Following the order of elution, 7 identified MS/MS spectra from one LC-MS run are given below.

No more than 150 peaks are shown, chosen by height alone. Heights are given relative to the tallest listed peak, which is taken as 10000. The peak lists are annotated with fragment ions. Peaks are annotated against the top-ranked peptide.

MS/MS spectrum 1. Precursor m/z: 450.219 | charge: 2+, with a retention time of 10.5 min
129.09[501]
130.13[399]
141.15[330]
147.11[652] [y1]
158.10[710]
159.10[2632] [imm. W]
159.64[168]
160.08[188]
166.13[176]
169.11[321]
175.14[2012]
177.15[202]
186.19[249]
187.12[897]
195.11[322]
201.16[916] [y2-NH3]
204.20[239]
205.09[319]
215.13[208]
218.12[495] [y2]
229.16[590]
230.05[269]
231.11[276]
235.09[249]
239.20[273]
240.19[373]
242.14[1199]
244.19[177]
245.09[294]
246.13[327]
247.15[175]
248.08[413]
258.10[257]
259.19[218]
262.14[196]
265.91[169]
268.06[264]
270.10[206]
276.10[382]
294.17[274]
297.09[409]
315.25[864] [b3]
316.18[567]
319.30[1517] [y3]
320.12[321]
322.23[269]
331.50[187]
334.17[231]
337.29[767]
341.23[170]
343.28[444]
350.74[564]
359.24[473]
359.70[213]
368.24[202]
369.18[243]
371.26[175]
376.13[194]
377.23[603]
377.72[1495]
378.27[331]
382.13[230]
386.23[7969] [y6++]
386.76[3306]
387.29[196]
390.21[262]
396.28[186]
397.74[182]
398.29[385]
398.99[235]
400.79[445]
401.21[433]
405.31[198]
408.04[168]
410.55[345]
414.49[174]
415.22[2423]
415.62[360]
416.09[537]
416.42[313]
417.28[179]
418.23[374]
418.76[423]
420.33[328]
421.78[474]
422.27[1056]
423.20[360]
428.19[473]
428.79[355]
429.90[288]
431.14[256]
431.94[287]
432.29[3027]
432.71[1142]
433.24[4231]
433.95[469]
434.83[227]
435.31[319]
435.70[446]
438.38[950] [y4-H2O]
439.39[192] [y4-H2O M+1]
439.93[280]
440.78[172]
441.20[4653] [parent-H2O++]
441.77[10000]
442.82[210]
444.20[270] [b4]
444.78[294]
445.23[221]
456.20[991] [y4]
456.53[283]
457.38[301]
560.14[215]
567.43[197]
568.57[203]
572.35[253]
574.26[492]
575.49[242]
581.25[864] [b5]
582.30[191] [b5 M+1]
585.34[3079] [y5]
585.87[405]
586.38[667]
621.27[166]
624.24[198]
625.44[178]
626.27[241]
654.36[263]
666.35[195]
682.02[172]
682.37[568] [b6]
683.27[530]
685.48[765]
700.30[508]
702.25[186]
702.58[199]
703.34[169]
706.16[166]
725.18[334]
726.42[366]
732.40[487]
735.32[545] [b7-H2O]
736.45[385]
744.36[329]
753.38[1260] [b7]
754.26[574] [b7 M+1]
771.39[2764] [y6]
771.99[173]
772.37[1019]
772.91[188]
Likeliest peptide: GAWEHTAK (0.99)
Modified residues: none | Molecular formula: C40H58N12O12 | From protein: ABC transporter domain-containing protein (AB1Y20_017959, A0AB34JM39) | Position in protein: 207-214 | Species: Prymnesium parvum

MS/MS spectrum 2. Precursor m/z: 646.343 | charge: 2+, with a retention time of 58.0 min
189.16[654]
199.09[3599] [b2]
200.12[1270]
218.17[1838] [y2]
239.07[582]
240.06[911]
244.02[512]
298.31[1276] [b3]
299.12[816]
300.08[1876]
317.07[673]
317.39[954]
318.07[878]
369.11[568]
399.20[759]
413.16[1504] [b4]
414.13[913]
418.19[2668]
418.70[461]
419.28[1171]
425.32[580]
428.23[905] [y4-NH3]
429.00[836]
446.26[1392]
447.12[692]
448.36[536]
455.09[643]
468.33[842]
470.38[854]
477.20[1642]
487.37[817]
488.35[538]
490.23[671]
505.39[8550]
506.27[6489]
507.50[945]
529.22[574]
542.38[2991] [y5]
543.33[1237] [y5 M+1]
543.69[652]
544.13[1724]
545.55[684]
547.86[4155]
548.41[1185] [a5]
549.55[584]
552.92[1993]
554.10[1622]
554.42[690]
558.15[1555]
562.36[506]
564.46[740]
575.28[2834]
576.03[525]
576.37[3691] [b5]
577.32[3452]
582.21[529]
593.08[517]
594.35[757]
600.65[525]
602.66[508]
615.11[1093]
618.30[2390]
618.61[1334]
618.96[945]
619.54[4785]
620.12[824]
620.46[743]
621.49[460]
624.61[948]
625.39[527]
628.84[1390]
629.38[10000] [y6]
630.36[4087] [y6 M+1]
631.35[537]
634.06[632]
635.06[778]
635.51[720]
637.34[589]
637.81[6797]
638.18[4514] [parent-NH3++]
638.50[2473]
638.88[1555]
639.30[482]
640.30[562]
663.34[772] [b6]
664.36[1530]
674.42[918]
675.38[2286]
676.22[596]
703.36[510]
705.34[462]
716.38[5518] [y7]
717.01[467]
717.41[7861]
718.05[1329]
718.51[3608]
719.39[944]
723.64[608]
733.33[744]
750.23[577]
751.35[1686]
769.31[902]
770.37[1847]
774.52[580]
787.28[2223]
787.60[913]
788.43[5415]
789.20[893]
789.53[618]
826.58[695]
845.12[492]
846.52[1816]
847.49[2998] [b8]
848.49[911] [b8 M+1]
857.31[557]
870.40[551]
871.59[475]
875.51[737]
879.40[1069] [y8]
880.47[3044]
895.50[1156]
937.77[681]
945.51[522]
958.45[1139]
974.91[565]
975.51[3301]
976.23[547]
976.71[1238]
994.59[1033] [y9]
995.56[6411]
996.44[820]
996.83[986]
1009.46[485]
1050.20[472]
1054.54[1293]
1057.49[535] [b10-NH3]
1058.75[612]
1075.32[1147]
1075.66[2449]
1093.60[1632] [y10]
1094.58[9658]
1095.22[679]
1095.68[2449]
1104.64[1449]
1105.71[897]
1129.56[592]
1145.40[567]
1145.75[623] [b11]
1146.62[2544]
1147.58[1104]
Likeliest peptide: VVVDYSSPNIAK (0.99)
Modified residues: none | Molecular formula: C58H94N14O19 | From protein: arginine--tRNA ligase (AB1Y20_010205, A0AB34K6G7) | Position in protein: 175-186 | Species: Prymnesium parvum

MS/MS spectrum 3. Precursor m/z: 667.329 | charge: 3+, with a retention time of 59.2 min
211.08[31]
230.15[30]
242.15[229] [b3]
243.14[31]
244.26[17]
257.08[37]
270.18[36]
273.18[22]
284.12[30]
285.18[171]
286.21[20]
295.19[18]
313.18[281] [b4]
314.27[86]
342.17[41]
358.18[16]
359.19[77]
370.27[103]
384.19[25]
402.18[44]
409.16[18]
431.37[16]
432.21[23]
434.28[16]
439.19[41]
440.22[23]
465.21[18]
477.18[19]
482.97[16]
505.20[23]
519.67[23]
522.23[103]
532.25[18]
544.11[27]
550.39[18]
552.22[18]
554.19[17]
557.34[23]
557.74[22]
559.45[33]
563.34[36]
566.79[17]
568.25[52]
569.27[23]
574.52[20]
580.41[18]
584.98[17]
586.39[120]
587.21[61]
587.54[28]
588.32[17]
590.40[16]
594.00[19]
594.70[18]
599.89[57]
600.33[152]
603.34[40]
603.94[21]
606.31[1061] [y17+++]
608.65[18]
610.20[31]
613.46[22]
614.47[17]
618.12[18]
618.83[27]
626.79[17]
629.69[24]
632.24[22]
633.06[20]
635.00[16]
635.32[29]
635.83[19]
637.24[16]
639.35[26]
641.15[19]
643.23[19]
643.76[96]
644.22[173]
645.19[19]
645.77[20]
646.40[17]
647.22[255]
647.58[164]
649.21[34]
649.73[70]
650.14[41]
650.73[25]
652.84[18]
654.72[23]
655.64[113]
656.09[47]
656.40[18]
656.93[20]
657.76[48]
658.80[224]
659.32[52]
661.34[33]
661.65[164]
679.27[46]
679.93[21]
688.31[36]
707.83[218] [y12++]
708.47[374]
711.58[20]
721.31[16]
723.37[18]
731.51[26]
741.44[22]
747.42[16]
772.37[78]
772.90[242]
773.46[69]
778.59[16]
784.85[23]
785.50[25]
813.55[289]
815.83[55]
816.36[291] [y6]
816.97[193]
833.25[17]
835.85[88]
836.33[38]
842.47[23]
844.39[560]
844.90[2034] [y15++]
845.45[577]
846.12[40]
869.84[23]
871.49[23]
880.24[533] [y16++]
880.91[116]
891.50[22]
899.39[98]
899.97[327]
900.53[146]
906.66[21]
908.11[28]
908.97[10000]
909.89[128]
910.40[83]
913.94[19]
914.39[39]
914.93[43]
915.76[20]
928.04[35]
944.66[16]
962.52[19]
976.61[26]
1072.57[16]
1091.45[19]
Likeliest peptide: AIGAGSEGAQTQLQEQFHK (0.90)
Modified residues: none | Molecular formula: C85H134N26O30 | From protein: Proteasome alpha-type subunits domain-containing protein (AB1Y20_022179, A0AB34JFF4) | Position in protein: 168-186 | Species: Prymnesium parvum

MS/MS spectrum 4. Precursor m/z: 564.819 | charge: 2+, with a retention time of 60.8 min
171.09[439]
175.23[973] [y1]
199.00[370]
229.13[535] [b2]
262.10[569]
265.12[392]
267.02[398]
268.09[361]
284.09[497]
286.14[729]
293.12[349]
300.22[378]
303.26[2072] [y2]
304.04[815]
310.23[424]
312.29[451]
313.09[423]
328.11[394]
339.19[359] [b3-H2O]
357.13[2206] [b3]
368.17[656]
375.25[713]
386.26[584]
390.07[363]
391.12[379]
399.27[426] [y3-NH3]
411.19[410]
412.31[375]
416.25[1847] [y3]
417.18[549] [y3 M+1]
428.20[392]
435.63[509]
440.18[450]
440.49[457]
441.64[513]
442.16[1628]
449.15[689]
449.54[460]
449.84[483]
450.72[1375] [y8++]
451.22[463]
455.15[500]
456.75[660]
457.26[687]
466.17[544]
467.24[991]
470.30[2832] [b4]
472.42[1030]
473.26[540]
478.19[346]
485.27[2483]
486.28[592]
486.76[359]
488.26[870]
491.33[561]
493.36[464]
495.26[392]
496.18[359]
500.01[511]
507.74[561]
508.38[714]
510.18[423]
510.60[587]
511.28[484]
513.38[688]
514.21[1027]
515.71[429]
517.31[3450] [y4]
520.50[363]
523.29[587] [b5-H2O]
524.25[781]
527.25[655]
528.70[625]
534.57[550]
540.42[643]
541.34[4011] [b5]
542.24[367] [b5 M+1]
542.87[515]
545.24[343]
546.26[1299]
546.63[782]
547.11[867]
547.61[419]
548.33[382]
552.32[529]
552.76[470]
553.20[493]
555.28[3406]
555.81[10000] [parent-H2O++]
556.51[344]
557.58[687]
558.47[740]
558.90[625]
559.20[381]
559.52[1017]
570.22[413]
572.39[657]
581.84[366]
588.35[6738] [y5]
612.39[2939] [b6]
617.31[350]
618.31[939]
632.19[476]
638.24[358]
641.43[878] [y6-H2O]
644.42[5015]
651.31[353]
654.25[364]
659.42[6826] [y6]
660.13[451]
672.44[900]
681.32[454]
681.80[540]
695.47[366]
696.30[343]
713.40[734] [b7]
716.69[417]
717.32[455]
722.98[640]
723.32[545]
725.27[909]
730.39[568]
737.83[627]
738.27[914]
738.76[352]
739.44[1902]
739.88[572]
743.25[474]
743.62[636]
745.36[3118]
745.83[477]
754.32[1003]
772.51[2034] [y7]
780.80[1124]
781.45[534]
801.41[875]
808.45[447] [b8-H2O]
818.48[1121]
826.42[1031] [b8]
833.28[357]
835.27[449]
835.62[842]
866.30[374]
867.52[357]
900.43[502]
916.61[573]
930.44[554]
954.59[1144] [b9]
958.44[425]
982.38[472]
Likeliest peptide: LDQLAATLQR (0.99)
Modified residues: none | Molecular formula: C48H85N15O16 | From protein: Ketoreductase domain-containing protein (AB1Y20_016417, A0AB34IF78) | Position in protein: 51-60 | Species: Prymnesium parvum

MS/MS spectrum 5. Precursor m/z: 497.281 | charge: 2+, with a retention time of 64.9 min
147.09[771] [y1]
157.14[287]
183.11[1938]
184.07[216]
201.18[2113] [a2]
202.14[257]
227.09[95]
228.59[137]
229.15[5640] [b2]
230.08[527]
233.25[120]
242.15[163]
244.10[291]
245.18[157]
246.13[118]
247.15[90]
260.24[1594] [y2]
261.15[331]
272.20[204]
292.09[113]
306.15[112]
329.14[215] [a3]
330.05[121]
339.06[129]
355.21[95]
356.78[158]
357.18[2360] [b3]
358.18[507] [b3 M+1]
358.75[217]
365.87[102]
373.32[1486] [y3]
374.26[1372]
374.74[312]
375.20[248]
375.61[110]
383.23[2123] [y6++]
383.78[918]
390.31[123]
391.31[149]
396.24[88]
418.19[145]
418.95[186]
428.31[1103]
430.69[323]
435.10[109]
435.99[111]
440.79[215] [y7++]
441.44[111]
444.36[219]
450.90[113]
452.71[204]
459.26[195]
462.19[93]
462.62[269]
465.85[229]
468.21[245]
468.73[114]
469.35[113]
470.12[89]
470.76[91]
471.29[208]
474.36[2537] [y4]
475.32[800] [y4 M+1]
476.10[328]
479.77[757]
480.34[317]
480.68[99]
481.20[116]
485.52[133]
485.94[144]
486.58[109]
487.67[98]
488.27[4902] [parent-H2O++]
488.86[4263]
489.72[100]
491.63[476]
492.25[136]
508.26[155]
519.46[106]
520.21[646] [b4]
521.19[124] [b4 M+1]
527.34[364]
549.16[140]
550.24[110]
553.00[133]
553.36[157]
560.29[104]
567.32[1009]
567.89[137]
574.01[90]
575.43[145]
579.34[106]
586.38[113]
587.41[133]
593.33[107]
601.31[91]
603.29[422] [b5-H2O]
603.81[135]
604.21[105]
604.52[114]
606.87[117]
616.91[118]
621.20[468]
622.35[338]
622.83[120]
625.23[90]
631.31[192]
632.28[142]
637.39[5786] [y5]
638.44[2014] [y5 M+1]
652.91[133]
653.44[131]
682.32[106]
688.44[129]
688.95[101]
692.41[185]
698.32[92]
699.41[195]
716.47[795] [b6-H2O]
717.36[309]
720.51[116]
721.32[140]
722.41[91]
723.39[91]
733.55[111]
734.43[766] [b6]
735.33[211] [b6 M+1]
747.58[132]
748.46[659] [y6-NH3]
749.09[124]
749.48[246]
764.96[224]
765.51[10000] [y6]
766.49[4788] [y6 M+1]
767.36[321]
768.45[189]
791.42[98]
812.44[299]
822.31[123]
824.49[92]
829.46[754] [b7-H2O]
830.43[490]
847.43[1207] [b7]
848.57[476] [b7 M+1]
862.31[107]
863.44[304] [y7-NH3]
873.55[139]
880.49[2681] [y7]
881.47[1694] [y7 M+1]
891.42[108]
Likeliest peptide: LDQYTILK (0.99)
Modified residues: none | Molecular formula: C46H76N10O14 | From protein: Large ribosomal subunit protein uL23 N-terminal domain-containing protein (AB1Y20_023736, A0AB34JH39) | Position in protein: 60-67 | Species: Prymnesium parvum

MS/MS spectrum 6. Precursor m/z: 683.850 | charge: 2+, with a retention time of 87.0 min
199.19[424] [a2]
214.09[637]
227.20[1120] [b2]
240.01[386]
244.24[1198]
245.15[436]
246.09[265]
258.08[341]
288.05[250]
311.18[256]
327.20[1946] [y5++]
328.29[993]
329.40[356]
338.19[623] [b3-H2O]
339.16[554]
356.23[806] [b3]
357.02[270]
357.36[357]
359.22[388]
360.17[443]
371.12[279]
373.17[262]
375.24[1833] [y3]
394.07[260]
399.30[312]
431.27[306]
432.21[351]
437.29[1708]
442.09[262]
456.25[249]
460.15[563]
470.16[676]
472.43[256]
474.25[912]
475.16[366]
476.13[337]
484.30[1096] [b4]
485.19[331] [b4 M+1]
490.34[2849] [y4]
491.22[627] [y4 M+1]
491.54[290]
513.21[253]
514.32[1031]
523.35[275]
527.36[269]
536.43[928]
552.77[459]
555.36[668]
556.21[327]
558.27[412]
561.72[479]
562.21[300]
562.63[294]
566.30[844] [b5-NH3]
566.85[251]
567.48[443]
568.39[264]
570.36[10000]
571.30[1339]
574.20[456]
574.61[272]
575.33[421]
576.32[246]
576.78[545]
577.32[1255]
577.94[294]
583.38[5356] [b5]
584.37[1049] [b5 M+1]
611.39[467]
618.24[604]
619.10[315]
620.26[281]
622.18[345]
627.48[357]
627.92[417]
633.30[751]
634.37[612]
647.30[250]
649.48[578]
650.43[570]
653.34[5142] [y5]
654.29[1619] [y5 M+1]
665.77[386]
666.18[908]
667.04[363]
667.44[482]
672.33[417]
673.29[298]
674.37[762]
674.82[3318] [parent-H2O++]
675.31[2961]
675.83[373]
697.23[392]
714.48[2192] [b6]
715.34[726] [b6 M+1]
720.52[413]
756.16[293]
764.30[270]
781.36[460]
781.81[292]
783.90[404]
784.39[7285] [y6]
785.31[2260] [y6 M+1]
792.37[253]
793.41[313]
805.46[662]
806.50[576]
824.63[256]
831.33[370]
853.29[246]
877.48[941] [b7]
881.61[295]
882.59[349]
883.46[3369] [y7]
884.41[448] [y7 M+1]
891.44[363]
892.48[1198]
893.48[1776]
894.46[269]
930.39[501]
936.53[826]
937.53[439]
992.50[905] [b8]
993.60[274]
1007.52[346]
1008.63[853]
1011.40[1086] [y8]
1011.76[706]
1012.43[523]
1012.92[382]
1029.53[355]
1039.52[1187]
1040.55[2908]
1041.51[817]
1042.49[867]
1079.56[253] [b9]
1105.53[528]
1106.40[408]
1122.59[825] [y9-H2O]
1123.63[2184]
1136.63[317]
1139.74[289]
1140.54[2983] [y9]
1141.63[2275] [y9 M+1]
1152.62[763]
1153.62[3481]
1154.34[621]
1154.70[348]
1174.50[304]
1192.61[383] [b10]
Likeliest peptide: LIEQVMYDSIR (0.99)
Modified residues: none | Molecular formula: C60H99N15O19S | From protein: 3-dehydroquinate synthase (AB1Y20_023263, A0AB34JDK8) | Position in protein: 254-264 | Species: Prymnesium parvum

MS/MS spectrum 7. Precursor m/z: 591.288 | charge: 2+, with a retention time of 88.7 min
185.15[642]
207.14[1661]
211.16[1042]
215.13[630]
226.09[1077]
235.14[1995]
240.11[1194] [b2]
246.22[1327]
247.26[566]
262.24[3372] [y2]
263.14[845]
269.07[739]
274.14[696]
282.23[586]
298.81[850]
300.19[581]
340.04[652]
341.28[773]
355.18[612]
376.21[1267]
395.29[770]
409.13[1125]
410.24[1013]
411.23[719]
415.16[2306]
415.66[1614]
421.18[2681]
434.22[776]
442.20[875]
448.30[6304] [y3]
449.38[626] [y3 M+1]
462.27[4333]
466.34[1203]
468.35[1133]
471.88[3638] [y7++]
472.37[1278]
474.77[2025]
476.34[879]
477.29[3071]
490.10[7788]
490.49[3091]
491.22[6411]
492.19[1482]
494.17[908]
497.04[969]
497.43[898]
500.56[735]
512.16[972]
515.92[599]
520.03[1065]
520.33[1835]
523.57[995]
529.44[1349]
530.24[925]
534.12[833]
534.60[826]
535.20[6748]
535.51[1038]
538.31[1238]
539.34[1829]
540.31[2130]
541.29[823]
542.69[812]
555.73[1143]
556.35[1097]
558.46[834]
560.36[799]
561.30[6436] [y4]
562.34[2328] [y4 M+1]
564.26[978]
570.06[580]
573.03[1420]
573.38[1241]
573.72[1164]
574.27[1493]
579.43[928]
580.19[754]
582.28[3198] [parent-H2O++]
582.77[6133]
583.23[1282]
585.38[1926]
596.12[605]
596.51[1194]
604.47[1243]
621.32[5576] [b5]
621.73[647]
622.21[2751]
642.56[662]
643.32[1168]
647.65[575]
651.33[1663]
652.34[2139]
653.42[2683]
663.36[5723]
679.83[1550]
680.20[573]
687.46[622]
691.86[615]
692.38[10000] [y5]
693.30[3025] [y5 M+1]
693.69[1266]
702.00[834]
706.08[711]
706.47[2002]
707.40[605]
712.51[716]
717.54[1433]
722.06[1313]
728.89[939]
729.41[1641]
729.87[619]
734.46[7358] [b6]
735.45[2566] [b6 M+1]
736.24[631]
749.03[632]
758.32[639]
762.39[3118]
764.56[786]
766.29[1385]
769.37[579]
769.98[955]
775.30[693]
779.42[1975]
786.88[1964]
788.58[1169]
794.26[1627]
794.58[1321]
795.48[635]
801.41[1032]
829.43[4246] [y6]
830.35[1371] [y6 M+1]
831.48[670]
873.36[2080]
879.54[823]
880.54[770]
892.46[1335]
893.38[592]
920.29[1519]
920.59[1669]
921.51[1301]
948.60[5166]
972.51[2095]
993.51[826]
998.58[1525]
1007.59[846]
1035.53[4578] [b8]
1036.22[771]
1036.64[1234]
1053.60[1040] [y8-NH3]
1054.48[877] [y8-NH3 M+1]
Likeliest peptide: (pyro)-QQLHMLWDK (0.99)
Modified residues: cyclisation to pyroglutamate on the N-terminus | Molecular formula: C54H80N14O14S | From protein: Protochlorophyllide reductase (AB1Y20_000445, A0AB34K4W9) | Position in protein: 340-348 | Species: Prymnesium parvum

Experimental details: The sample is from Prymnesium parvum. Experimental condition: strain: 12B1; material: lyophilized cell pellet; extract: tryptic peptides (urea/SDS lysate). Peptides were produced with trypsin as the protease. Instrument and fragmentation method: Orbitrap Fusion, CID. Expect fragment mass errors of up to 0.5 m/z.